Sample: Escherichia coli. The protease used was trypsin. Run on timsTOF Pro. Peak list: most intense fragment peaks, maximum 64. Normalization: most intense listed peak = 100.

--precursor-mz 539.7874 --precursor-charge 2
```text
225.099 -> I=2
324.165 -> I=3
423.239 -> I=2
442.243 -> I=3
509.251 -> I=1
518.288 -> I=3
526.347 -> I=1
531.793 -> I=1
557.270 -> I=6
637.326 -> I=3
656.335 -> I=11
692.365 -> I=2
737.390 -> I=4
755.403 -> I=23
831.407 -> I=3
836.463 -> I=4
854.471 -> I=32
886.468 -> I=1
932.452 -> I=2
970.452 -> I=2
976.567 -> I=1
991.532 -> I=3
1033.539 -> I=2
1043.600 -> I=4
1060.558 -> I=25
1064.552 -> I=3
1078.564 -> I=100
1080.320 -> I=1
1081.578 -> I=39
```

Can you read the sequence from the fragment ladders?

The 2+ precursor at m/z 539.7874 corresponds to a neutral mass of 1077.560 Da.

y series, read from the C-terminus, starting from water plus a proton (19.018):
y? 442.243: +423.225 = residues not identified by this step
y? 557.270: +115.027 = possibly D
y? 656.335: +99.065 = V
y? 755.403: +99.068 = V
y? 854.471: +99.068 = V
y? 991.532: +137.061 = H
Difference between MH+ and the last y ion: 87.04 = S

b ladder as read from the N-terminus, with a proton (1.007) as the base:
b2 225.099: +224.092 = perhaps H + S (order unknown)
b3 324.165: +99.066 = V
b4 423.239: +99.074 = V
b6 637.326: +214.087 = perhaps D + V (order unknown)
b8 831.407: +194.081 = perhaps G + H (order unknown)
b9 932.452: +101.045 = T
The whole peptide (MH+ - H2O) lies 128.10 above the last b ion, matching K

That gives SHVVV<115.027><194.081>TK; these steps do not settle the rest.

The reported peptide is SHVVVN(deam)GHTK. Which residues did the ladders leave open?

115.027: N(deam), 115.027 by calculation
194.081: GH, 194.080 by calculation
Whole peptide: calculated 1077.557 Da, measured 1077.560.

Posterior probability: 0.99
What each peak is: 442.24 (y_4) | 557.27 (y_5) | 656.34 (y_6) | 755.40 (y_7) | 854.47 (y_8) | 991.53 (y_9) | 225.10 (b_2) | 324.17 (b_3) | 423.24 (b_4) | 637.33 (b_6) | 831.41 (b_8) | 932.45 (b_9) | 737.39 (y_7-H2O) | 836.46 (y_8-H2O) | 1078.56 (p)